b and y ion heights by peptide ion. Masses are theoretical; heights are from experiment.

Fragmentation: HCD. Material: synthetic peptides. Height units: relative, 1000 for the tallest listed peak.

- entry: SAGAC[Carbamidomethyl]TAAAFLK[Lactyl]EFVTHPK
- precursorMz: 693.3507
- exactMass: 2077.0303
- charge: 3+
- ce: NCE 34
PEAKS
147.113=129 "y1"|159.076=762 "b2"|191.116=30 "y3^2"|216.098=982 "b3"|244.166=807 "y2"|287.135=176 "b4"|381.224=328 "y3"|482.272=442 "y4"|529.287=107 "y8^2"|581.341=324 "y5"
585.830=84 "y9^2"|659.364=137 "y10^2"|694.882=73 "y11^2"|728.409=675 "y6"|730.401=110 "y12^2"|765.919=55 "y13^2"|857.452=903 "y7"|1057.568=1000 "y8"|1170.652=644 "y9"|1317.720=594 "y10"
1388.757=440 "y11"|1459.794=320 "y12"|1530.832=174 "y13"

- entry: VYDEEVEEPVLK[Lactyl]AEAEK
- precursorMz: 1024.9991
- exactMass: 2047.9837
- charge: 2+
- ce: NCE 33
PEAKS
147.113=189 "y1"|263.139=168 "b2"|378.166=214 "b3"|547.272=372 "y5"|636.251=263 "b5"|747.388=226 "y6"|860.472=229 "y7"|864.362=149 "b7"|1056.594=1000 "y9"|1185.636=352 "y10"
1314.679=683 "y11"|1413.747=245 "y12"|1542.790=173 "y13"

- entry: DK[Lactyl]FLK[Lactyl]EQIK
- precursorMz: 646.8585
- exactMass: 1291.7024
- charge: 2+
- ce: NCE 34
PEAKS
147.113=275 "y1"|260.197=106 "y2"|316.150=739 "b2"|388.255=118 "y3"|415.753=18 "y6^2"|463.219=392 "b3"|517.298=302 "y4"|576.303=151 "b4"|589.345=20 "y8^2"|717.414=569 "y5"
776.419=47 "b5"|830.498=583 "y6"|905.461=15 "b6"|977.567=1000 "y7"|1033.520=35 "b7"

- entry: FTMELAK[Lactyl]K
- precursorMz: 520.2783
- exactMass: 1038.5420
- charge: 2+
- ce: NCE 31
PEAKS
147.113=225 "y1"|249.123=530 "b2"|347.229=514 "y2"|380.164=17 "b3"|396.220=72 "y6^2"|418.266=446 "y3"|446.744=15 "y7^2"|509.206=46 "b4"|531.350=531 "y4"|622.291=11 "b5"
660.393=615 "y5"|693.328=10 "b6"|791.433=1000 "y6"|892.481=448 "y7"

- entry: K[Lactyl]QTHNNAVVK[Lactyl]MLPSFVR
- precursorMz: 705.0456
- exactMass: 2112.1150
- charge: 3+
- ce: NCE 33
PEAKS
175.119=182 "y1"|274.187=29 "y2"|303.174=90 "y5^2"|329.182=22 "b2"|341.169=15 "b5^2"|398.191=270 "b6^2"|421.256=24 "y3"|430.230=10 "b3"|433.709=336 "b7^2"|483.244=63 "b8^2"
508.288=61 "y4"|525.294=23 "y8^2"|532.778=27 "b9^2"|567.289=39 "b4"|605.341=1000 "y5"|632.836=23 "b10^2"|681.331=52 "b5"|698.356=93 "b11^2"|718.425=361 "y6"|795.374=86 "b6"
849.465=576 "y7"|866.411=293 "b7"|920.475=22 "b15^2"|965.480=336 "b8"|1049.581=326 "y8"|1064.548=395 "b9"|1148.650=301 "y9"|1247.718=15 "y10"|1264.664=72 "b10"|1395.705=21 "b11"

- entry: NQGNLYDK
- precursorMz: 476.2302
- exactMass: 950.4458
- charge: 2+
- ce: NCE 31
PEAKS
147.113=898 "y1"|243.109=311 "b2"|262.140=598 "y2"|300.130=79 "b3"|414.173=44 "b4"|419.209=89 "y7^2"|425.203=435 "y3"|527.257=111 "b5"|538.287=177 "y4"|652.330=185 "y5"
690.321=5 "b6"|709.352=1000 "y6"|837.410=51 "y7"

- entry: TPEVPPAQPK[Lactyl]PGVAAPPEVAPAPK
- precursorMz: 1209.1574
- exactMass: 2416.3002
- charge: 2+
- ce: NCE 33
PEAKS
147.113=34 "y1"|199.108=125 "b2"|244.166=463 "y2"|315.203=39 "y3"|328.150=390 "b3"|412.255=434 "y4"|427.219=153 "b4"|483.293=141 "y5"|582.361=89 "y6"|692.361=111 "b7"
799.451=54 "y16^2"|808.456=40 "y8"|820.420=221 "b8"|905.509=618 "y9"|976.546=131 "y10"|996.052=1000 "y20^2"|1047.583=152 "y11"|1087.578=171 "b22^2"|1203.673=47 "y13"|1300.726=414 "y14"
1597.895=325 "y16"|1894.043=46 "y19"|1991.096=93 "y20"

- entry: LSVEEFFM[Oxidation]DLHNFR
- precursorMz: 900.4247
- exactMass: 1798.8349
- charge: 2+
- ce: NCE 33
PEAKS
175.119=373 "y1"|201.123=624 "b2"|300.192=113 "b3"|322.187=323 "y2"|429.234=150 "b4"|436.230=657 "y3"|474.721=39 "y7^2"|548.256=172 "y8^2"|558.277=87 "b5"|573.289=849 "y4"
621.790=148 "y9^2"|686.311=67 "y10^2"|686.373=1000 "y5"|705.345=64 "b6"|750.832=76 "y11^2"|800.367=65 "y12^2"|801.400=573 "y6"|843.883=46 "y13^2"|852.414=32 "b7"|948.436=371 "y7"
1095.504=571 "y8"|1114.476=23 "b9"|1242.572=386 "y9"|1371.615=246 "y10"|1500.658=177 "y11"|1599.726=40 "y12"|1686.758=23 "y13"

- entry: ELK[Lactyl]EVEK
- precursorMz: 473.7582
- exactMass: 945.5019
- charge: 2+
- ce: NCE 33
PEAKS
147.113=623 "y1"|243.134=50 "b2"|276.155=300 "y2"|375.224=238 "y3"|443.250=34 "b3"|504.266=173 "y4"|704.383=1000 "y5"

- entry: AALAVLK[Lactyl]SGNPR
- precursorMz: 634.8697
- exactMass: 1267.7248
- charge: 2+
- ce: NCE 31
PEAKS
143.081=132 "b2"|175.119=303 "y1"|256.166=751 "b3"|272.172=354 "y2"|327.203=530 "b4"|365.696=57 "y6^2"|386.215=76 "y3"|422.238=82 "y7^2"|426.271=274 "b5"|443.236=277 "y4"
471.772=24 "y8^2"|507.291=25 "y9^2"|530.268=677 "y5"|539.355=67 "b6"|563.833=6 "y10^2"|730.384=664 "y6"|739.471=27 "b7"|826.503=11 "b8"|843.468=1000 "y7"|883.525=9 "b9"
942.537=600 "y8"|997.568=6 "b10"|1013.574=322 "y9"|1126.658=27 "y10"